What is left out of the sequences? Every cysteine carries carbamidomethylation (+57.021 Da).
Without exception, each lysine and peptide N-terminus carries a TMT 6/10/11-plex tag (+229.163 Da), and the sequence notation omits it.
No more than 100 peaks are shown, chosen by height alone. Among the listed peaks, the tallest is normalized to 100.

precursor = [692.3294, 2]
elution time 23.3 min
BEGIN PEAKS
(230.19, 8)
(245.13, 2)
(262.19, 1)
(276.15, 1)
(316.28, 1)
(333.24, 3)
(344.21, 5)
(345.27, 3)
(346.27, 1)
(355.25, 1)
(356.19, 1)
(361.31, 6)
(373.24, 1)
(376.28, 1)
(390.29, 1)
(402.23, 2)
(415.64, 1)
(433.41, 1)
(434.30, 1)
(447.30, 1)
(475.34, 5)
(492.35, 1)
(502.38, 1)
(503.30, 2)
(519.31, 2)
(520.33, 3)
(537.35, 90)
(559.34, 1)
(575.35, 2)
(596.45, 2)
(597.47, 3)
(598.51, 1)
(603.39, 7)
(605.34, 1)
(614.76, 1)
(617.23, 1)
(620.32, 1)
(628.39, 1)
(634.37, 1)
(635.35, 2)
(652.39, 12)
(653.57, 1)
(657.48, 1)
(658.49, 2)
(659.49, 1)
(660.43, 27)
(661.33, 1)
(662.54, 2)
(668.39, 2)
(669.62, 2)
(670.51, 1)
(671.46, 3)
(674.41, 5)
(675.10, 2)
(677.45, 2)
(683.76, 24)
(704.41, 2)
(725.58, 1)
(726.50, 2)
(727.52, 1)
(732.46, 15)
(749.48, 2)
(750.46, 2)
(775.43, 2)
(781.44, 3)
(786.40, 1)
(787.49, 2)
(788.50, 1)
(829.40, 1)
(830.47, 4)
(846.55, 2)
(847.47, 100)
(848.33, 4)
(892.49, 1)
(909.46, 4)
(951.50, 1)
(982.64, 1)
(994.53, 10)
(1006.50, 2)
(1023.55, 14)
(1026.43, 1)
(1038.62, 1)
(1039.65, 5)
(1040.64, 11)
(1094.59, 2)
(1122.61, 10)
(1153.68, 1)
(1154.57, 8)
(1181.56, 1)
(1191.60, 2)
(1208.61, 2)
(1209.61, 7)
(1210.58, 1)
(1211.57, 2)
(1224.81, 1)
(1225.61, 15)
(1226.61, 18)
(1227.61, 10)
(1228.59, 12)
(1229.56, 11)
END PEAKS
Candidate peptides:
#1 MNQEDFQSR 99%
Formula: C54[13C]4H91N16[15N]O20S; Calculated mass: 1382.6452 Da; Bonds covered: 8 of 8; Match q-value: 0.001; Protein match: Engulfment and cell motility protein 1 (ELMO1, Q92556); Protein's organism: Homo sapiens
Marked peaks: 537.35 is y4+, 652.39 is y5+, 781.44 is y6+, 909.46 is y7+, 1023.55 is y8+, 361.31 is b1+, 475.34 is b2+, 603.39 is b3+, 732.46 is b4+, 847.47 is b5+, 994.53 is b6+, 1122.61 is b7+, 1209.61 is b8+, 519.31 is y4-H2O+, 520.33 is y4-NH3+, 635.35 is y5-NH3+, 1006.50 is y8-NH3+, 830.47 is b5-NH3+, 1191.60 is b8-H2O+, 333.24 is a1+, 704.41 is a4+, 653.57 is y5+ 13C, 848.33 is b5+ 13C, 1210.58 is b8+ 13C

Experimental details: The sample is from Homo sapiens. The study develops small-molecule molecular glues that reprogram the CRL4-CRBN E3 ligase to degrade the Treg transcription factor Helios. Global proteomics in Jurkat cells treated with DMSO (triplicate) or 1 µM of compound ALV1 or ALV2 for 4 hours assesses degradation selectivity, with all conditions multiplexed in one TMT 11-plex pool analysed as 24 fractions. Protease: trypsin. Measured on Orbitrap Fusion Lumos (CID). MS2 resolution: low (0.5 m/z tolerance).